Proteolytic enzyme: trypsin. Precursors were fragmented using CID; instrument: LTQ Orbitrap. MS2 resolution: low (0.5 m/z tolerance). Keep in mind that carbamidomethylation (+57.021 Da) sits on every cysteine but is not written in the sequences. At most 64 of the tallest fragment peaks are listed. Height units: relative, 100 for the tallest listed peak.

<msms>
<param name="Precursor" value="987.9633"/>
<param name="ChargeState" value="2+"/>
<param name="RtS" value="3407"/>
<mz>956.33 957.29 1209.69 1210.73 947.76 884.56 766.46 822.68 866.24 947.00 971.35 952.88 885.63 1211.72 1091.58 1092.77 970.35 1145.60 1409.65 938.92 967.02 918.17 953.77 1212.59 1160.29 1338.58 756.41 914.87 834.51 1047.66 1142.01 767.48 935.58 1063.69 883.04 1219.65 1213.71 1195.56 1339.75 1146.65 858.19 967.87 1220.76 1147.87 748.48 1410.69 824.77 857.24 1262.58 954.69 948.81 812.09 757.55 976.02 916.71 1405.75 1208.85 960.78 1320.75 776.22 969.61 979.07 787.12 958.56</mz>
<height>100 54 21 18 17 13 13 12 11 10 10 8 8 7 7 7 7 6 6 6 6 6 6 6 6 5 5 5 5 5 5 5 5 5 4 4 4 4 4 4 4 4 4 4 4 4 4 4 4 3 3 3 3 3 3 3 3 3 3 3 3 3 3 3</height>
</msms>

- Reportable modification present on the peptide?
  Yes. What should be reported: oxidation on M14.

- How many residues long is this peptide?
  17 residues long.

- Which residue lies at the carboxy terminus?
  Lysine (K).

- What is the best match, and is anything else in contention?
  FPSSFAEPLDKGEM[+15.9949]EFK (firm, 99%)

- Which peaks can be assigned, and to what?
  y6 = 756.41 | y7 +K = 884.56 | y10 +PLD = 1209.69 | y14++ = 822.68 | y15++ +S = 866.24 | b7 = 766.46 | b10 +PLD = 1091.58 | b11 +K = 1219.65 | b13 +GE = 1405.75 | y11-H2O = 1320.75 | b7-H2O = 748.48 | b9-H2O = 958.56 | y6 iso1 = 757.55 | b7 iso1 = 767.48 | y7 iso1 = 885.63 | y10 iso1 = 1210.73 | b11 iso1 = 1220.76

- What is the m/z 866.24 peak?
  Assignment for m/z 866.24: y15++, i.e. the last 15 residues (SSFAEPLDKGEMEFK), charge 2+.